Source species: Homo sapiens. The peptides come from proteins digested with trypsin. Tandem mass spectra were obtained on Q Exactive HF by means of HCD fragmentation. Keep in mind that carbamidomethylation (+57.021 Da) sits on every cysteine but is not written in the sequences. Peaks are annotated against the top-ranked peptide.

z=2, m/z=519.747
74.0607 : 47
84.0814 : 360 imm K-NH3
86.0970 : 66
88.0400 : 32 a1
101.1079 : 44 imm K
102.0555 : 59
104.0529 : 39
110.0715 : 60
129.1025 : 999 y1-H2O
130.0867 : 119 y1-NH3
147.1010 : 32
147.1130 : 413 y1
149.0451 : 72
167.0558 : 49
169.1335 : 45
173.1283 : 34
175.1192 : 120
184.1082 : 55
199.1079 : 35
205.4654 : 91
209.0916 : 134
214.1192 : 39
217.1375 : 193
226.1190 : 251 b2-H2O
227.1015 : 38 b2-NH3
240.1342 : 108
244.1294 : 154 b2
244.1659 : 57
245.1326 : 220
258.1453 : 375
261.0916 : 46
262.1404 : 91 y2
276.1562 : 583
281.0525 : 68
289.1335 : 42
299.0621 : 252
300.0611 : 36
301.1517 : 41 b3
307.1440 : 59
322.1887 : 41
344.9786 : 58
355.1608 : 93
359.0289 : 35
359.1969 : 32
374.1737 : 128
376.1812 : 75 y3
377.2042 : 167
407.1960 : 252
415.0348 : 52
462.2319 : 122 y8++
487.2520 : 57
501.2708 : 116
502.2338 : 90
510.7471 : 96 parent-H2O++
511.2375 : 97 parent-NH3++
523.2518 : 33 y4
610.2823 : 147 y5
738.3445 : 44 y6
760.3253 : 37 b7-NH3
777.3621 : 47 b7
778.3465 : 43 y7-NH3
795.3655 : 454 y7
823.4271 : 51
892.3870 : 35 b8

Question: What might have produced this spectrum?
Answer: DKGQSFNDK [0.99]